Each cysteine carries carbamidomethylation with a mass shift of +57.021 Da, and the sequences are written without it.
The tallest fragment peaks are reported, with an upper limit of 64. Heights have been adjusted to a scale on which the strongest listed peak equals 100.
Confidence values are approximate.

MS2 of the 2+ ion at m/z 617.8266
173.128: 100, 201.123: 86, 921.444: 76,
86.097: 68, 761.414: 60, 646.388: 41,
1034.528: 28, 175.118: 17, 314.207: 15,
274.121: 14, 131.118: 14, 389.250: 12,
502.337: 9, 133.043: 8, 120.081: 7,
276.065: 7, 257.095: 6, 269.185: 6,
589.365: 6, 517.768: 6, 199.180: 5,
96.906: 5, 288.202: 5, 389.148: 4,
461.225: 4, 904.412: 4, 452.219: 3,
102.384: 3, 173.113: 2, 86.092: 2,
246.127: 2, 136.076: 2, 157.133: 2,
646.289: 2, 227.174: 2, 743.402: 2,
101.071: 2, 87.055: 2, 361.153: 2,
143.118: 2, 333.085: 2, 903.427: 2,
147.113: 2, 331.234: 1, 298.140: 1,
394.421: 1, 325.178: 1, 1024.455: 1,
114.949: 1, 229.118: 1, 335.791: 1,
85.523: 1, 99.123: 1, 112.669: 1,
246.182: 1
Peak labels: 175.118 = y(1) +R; 288.202 = y(2) +L; 389.250 = y(3) +T; 502.337 = y(4) +I; 589.365 = y(5) +S; 646.388 = y(6) +G; 761.414 = y(7) +D; 921.444 = y(8) +C; 461.225 = y(8)^2; 1034.528 = y(9) +L; 517.768 = y(9)^2; 201.123 = b(2) +SL; 314.207 = b(3) +L; 646.289 = b(6) +CDG; 743.402 = y(7)-18; 903.427 = y(8)-18; 904.412 = y(8)-17; 452.219 = y(8)-18^2; 173.128 = a(2); 199.180 = internal LL-28; 227.174 = internal LL; 246.127 = internal LC-28; 274.121 = internal LC; 276.065 = internal CD; 333.085 = internal CDG; 389.148 = internal LCD; 86.097 = imm(L/I); 133.043 = imm(C(cam))
Possible identities:
- SLLCDGSITLR (99%)
Mods: only the fixed ones; Explained intensity: 89%; Precursor neutral mass: 1233.639 Da; Peptide ends: one end was not made by the enzyme; Residues the ladder does not order: S1-L2

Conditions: The analysed material came from Phormidium sp. OSCR. Recorded for this sample: material: cell pellet; treatment: 13C-bicarbonate (2% 13C); setting: stirred photobioreactor, 16:8 h light:dark. The proteins underwent trypsin digestion. The peptide ions were fragmented by HCD; the mass spectrometer was Q Exactive.